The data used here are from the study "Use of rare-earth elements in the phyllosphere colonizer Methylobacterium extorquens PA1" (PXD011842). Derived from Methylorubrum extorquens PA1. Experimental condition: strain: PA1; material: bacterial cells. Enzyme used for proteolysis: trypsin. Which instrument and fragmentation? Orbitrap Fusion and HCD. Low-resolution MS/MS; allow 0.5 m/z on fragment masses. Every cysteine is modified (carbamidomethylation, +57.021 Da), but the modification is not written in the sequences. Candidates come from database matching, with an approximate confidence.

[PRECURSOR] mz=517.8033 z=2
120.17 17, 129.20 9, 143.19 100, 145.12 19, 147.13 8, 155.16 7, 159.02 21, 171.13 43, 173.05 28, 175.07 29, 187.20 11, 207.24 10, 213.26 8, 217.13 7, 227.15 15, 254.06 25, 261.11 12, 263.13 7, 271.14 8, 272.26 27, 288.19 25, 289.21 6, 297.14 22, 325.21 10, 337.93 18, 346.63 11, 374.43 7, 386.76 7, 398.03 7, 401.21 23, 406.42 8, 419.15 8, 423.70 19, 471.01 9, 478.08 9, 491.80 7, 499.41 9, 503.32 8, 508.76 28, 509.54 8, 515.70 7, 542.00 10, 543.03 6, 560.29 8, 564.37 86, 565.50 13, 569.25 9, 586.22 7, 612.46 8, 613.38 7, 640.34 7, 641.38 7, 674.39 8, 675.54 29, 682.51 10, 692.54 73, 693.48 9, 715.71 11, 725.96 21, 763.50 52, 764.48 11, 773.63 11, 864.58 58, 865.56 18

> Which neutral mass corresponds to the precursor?
Result 1033.592 Da; calc: (m/z − 1.00728) × 2.

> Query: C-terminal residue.
R (arginine).

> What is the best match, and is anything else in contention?
GLTAQYLLR
Match confidence: near certain
Not ruled out: n/a

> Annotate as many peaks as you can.
175.07: y1, 288.19: y2, 401.21: y3, 564.37: y4, 692.54: y5, 763.50: y6, 864.58: y7, 171.13: b2, 272.26: b3, 271.14: y2-NH3, 254.06: b3-H2O, 325.21: b4-H2O, 143.19: a2, 508.76: precursor-H2O++, 565.50: y4 13C, 693.48: y5 13C, 764.48: y6 13C, 865.56: y7 13C

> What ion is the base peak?
m/z 143.19 is due to a2, that is, the first 2 residues (GL), charge 1+, minus CO.

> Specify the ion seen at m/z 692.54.
The signal at m/z 692.54 corresponds to y5, namely the last 5 residues (QYLLR), charge 1+.

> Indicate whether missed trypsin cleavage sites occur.
Zero.

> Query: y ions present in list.
y1, y2, y3, y4, y5, y6 and y7.